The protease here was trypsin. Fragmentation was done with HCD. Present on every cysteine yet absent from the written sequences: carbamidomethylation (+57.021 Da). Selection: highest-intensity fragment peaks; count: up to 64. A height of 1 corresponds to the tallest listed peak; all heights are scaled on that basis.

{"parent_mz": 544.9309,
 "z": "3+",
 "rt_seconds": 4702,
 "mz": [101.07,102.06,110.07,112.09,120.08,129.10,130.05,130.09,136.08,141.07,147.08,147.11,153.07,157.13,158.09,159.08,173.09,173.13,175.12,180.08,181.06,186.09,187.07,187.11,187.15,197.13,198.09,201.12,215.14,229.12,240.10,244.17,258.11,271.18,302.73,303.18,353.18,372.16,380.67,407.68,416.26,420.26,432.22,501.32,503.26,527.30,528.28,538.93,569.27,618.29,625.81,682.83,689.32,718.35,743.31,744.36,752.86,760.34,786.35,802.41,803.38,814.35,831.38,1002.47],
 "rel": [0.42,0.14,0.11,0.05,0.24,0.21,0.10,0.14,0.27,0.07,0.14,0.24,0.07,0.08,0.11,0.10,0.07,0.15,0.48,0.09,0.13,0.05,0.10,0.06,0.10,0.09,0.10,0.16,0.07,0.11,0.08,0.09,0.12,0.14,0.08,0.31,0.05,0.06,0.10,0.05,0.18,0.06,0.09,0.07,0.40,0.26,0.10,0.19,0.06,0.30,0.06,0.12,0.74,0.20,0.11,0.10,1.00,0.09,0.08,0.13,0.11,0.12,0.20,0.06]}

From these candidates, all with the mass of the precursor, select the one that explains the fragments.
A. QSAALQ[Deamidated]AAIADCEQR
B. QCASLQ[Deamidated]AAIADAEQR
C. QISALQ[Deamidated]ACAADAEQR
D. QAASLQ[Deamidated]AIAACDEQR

QCASLQ[Deamidated]AAIADAEQR, candidate B. Matching the b and y ions to the spectrum gives 4 for A, 10 for B, 7 for C and 4 for D.

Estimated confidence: strong, 85%
Close rivals: Q[Deamidated]CASLQAAIADAEQR [very weak, 15%]
Annotated peaks under the best match:
752.86  y14^2+
689.32  y6
175.12  y1
101.07  a1
503.26  y4
303.18  y2
618.29  y5
831.38  b8
538.93  precursor-H2O^3+
201.12  int(SL)
173.13  int(SL-CO)
102.06  imm(E)
802.41  y7
814.35  b8-NH3
258.11  int(EQ)
743.31  b7-NH3
803.38  a8
158.09  y1-NH3
159.08  int(AS)
187.07  int(AD)
760.34  b7
432.22  y3
240.10  int(EQ-H2O)
141.07  int(AS-H2O)
112.09  imm(R-NH3)